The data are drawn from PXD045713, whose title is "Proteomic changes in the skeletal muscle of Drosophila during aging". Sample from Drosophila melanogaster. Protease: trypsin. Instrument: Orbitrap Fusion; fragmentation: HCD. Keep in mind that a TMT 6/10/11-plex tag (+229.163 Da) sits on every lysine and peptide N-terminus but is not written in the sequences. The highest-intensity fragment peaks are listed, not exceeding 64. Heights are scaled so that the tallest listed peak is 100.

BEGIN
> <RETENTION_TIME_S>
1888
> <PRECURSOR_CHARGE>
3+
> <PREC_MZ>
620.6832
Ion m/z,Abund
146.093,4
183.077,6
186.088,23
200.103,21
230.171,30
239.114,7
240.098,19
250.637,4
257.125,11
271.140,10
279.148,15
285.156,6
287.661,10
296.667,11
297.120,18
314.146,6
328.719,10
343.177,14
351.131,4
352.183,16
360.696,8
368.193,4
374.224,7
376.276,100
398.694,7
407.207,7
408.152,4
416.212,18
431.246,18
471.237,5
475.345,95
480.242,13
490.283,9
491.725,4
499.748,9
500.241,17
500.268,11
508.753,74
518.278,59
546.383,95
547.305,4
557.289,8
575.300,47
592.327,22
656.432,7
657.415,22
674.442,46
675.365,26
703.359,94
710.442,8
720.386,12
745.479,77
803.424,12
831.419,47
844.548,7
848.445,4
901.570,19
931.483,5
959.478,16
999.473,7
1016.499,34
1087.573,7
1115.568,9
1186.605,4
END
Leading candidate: GSGSGQQQGVAQAVK
Probability: 0.99
Monoisotopic mass: 1859.0267 Da
Intensity explained: 74%
Bond coverage: 13 of 14
Peaks accounted for:
186.09 int. GQ
200.10 int. AQ
230.17 whole tag
257.13 int. QQ
271.14 int. AQA
285.16 int. QGV
314.15 int. GQQ
374.22 b(2)
376.28 y(1)
431.25 b(3)
475.35 y(2)
490.28 a(4)
500.27 b(4)-H2O
518.28 b(4)
546.38 y(3)
547.31 a(5)
557.29 b(5)-H2O
575.30 b(5)
656.43 y(4)-H2O
657.42 y(4)-NH3
674.44 y(4)
675.37 a(6)
703.36 b(6)
745.48 y(5)
803.42 a(7)
831.42 b(7)
844.55 y(6)
901.57 y(7)
931.48 a(8)
959.48 b(8)
999.47 b(9)-NH3
1016.50 b(9)
1087.57 a(10)
1115.57 b(10)
1186.61 b(11)